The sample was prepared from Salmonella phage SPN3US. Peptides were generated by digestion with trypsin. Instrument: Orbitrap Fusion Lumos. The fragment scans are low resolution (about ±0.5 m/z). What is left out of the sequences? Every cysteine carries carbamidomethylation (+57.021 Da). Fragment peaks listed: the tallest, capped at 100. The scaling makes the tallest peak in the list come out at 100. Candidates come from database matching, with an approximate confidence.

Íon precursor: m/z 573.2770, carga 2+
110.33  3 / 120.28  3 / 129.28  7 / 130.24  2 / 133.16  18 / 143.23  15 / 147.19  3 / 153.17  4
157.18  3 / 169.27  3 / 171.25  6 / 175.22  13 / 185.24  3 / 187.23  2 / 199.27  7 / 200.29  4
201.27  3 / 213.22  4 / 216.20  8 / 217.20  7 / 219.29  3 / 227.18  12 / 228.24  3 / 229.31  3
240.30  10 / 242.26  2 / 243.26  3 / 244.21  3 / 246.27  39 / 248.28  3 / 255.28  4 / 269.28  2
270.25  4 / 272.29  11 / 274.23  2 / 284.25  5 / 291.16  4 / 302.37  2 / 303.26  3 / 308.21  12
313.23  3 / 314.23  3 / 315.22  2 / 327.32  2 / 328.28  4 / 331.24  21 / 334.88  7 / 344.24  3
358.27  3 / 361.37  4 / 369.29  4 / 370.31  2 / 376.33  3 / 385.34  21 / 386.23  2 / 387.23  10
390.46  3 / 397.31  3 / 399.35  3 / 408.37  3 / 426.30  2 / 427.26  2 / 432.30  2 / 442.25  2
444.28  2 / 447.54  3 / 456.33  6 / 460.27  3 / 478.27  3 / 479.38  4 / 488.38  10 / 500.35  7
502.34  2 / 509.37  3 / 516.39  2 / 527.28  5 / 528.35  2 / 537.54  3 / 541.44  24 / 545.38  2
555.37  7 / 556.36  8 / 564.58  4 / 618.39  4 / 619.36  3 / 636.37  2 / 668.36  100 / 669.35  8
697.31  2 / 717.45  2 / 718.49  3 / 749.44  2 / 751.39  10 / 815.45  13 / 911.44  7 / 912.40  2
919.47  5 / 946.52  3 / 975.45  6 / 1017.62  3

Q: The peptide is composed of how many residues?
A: Residues: 10.

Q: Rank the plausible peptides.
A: GLCM(+15.99)PADLPR, probability 99%

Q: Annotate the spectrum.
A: y6 at 668.36, y3 at 385.34, b3 at 331.24, a2 at 143.23, y7 at 815.45, y1 at 175.22, y2 at 272.29, y8^2 at 488.38, y6+i at 669.35, y4 at 500.35, b2 at 171.25, y8 at 975.45, b2-18 at 153.17, b4-18 at 460.27, b3-18 at 313.23, b4 at 478.27, y1-18 at 157.18, a3 at 303.26, y3+i at 386.23